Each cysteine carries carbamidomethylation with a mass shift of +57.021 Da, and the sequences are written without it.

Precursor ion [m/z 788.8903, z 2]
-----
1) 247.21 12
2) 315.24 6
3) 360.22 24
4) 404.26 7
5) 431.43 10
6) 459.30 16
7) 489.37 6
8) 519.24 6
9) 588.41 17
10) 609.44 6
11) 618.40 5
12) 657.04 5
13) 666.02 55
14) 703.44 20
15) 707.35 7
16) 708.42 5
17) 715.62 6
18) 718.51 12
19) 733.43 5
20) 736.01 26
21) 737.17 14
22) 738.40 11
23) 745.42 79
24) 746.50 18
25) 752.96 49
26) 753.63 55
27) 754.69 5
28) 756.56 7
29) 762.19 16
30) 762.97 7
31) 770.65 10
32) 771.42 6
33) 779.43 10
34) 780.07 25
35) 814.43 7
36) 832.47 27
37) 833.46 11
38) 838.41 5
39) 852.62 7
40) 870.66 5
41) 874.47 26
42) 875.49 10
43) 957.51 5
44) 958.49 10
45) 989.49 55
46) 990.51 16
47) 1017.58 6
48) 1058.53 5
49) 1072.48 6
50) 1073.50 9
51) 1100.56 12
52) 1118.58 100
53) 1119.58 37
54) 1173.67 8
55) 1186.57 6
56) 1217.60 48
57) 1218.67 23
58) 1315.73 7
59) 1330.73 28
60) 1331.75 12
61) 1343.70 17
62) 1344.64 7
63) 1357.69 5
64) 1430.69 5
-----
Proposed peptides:
1. FVLVEDEPEDGLSK | 99%
PTMs: none; Mass error: -0.5 ppm; Share of listed intensity explained: 70%; Observed mass: 1575.766 Da
Fragment ions:
-----
1) 247.21 12 "b2+"
2) 315.24 6 "unknown"
3) 360.22 24 "b3+"
4) 404.26 7 "y4+"
5) 431.43 10 "a4+"
6) 459.30 16 "b4+"
7) 489.37 6 "unknown"
8) 519.24 6 "y5+"
9) 588.41 17 "b5+"
10) 609.44 6 "y11++"
11) 618.40 5 "unknown"
12) 657.04 5 "unknown"
13) 666.02 55 "y12++"
14) 703.44 20 "b6+"
15) 707.35 7 "unknown"
16) 708.42 5 "unknown"
17) 715.62 6 "y13++"
18) 718.51 12 "unknown"
19) 733.43 5 "unknown"
20) 736.01 26 "unknown"
21) 737.17 14 "unknown"
22) 738.40 11 "unknown"
23) 745.42 79 "y7+"
24) 746.50 18 "y7+ isotope"
25) 752.96 49 "unknown"
26) 753.63 55 "unknown"
27) 754.69 5 "unknown"
28) 756.56 7 "unknown"
29) 762.19 16 "unknown"
30) 762.97 7 "unknown"
31) 770.65 10 "unknown"
32) 771.42 6 "unknown"
33) 779.43 10 "unknown"
34) 780.07 25 "precursor-H2O++"
35) 814.43 7 "b7-H2O+"
36) 832.47 27 "b7+"
37) 833.46 11 "b7+ isotope"
38) 838.41 5 "unknown"
39) 852.62 7 "unknown"
40) 870.66 5 "unknown"
41) 874.47 26 "y8+"
42) 875.49 10 "y8+ isotope"
43) 957.51 5 "unknown"
44) 958.49 10 "unknown"
45) 989.49 55 "y9+"
46) 990.51 16 "y9+ isotope"
47) 1017.58 6 "unknown"
48) 1058.53 5 "b9+"
49) 1072.48 6 "unknown"
50) 1073.50 9 "unknown"
51) 1100.56 12 "y10-H2O+"
52) 1118.58 100 "y10+"
53) 1119.58 37 "y10+ isotope"
54) 1173.67 8 "b10+"
55) 1186.57 6 "unknown"
56) 1217.60 48 "y11+"
57) 1218.67 23 "y11+ isotope"
58) 1315.73 7 "a12+"
59) 1330.73 28 "y12+"
60) 1331.75 12 "y12+ isotope"
61) 1343.70 17 "b12+"
62) 1344.64 7 "b12+ isotope"
63) 1357.69 5 "unknown"
64) 1430.69 5 "b13+"
-----

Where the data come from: The sample under study is from Eubacterium limosum. Sample details: strain: ATCC 8486; material: cells; medium: defined medium with 50 mM proline betaine; treatment: growth substrate proline betaine. The peptides result from digestion with trypsin. Recorded on Orbitrap Fusion. Fragment m/z values are accurate only to about 0.5.